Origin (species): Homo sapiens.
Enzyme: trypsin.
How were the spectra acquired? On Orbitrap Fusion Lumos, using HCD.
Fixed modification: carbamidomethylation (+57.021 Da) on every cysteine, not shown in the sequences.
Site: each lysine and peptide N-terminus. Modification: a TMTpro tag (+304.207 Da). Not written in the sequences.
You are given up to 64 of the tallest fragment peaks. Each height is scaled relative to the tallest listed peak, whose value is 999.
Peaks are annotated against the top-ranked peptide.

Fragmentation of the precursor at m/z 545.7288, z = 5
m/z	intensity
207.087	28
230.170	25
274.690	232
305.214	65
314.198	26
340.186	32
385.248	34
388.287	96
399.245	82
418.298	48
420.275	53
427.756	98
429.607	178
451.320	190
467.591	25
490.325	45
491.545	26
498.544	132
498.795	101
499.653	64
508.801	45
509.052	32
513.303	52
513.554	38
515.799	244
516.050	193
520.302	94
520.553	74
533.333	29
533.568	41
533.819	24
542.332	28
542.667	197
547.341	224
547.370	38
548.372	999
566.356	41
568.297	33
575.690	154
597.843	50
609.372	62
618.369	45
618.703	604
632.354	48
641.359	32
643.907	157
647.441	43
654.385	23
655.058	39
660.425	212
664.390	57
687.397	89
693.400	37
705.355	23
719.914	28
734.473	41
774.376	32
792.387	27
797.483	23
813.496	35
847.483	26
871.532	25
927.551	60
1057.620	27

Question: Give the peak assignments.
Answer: 274.690 is y2^2, 305.214 is cleaved tag, 340.186 is internal-PIE, 399.245 is b4^2, 418.298 is b1, 427.756 is b5^2, 429.607 is b6^3, 451.320 is y1, 499.653 is b8^3, 542.667 is b9^3, 547.341 is b2, 548.372 is y2, 568.297 is internal-PIEVE, 575.690 is b10^3, 618.703 is b11^3, 643.907 is b6^2, 647.441 is y3, 660.425 is b3, 664.390 is b12^3, 693.400 is b13^3, 705.355 is internal-PIEVEH, 719.914 is y10^2, 734.473 is y4, 797.483 is b4, 813.496 is b9^2, 871.532 is y5, 927.551 is b11^2

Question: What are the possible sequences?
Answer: {"IELHGKPIEVEHSVPK": "99%"}

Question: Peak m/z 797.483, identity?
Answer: m/z 797.483 is identified as b4, representing the first 4 residues (IELH), charge 1+.

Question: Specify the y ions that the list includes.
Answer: y1, y2, y3, y4, y5 and y10.

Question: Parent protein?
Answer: Insulin-like growth factor 2 mRNA-binding protein 3 (IGF2BP3, O00425), residues 61 to 76.

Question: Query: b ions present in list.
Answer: b1, b2, b3, b4, b5, b6, b8, b9, b10, b11, b12 and b13.